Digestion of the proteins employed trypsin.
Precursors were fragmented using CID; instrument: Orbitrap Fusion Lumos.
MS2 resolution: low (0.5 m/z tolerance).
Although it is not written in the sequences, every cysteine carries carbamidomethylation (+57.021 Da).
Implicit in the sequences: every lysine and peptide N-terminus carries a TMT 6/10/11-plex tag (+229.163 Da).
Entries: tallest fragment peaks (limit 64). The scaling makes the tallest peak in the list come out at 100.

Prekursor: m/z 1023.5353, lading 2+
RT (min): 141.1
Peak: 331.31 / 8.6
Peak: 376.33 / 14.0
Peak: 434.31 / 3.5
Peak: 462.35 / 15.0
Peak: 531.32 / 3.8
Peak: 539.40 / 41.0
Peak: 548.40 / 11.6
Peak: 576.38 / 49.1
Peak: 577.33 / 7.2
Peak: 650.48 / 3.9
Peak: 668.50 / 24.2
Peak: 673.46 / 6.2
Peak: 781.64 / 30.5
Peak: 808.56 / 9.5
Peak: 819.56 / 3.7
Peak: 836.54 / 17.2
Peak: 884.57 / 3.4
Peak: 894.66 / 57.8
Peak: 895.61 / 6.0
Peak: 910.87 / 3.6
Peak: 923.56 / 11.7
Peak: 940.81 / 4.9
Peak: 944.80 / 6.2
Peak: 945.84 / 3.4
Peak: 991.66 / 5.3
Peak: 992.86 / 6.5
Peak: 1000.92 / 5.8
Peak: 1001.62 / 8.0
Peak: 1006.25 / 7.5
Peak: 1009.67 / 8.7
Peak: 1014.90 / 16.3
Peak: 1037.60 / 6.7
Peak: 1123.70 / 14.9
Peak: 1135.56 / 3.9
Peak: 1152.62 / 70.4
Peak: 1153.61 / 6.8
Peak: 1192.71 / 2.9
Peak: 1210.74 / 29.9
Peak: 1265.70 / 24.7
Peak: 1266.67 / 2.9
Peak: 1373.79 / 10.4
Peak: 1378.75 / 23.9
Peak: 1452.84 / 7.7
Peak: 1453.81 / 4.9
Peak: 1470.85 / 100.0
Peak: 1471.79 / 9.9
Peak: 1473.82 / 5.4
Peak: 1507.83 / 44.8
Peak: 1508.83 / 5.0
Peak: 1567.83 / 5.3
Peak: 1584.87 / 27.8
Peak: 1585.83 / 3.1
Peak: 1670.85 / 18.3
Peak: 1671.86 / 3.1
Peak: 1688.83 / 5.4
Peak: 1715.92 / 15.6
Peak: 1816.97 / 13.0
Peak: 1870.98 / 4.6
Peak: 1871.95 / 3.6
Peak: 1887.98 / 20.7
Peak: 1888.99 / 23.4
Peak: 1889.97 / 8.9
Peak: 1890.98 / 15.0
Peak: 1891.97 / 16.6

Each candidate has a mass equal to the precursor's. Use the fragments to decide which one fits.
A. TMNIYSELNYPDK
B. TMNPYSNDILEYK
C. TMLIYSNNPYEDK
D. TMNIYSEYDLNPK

Option B. How many b and y ions match? 8 for A, 24 for B, 7 for C and 8 for D.

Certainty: very strong, 99%
Peak identities:
ion	m/z
b1	331.31
y1	376.33
a2	434.31
b2	462.35
y2	539.40
a3	548.40
b3	576.38
b3+i	577.33
y3-H2O	650.48
y3	668.50
b4	673.46
y4	781.64
a5	808.56
b5-NH3	819.56
b5	836.54
y5	894.66
b6	923.56
y6-H2O	991.66
y6	1009.67
precursor-H2O²⁺	1014.90
b7	1037.60
y7	1123.70
b8-NH3	1135.56
b8	1152.62
b8+i	1153.61
y8-H2O	1192.71
y8	1210.74
b9	1265.70
b9+i	1266.67
y9	1373.79
b10	1378.75
y10-H2O	1452.84
y10	1470.85
y10+i	1471.79
b11	1507.83
b11+i	1508.83
y11-NH3	1567.83
y11	1584.87
y11+i	1585.83
b12	1670.85
b12+i	1671.86
y12	1715.92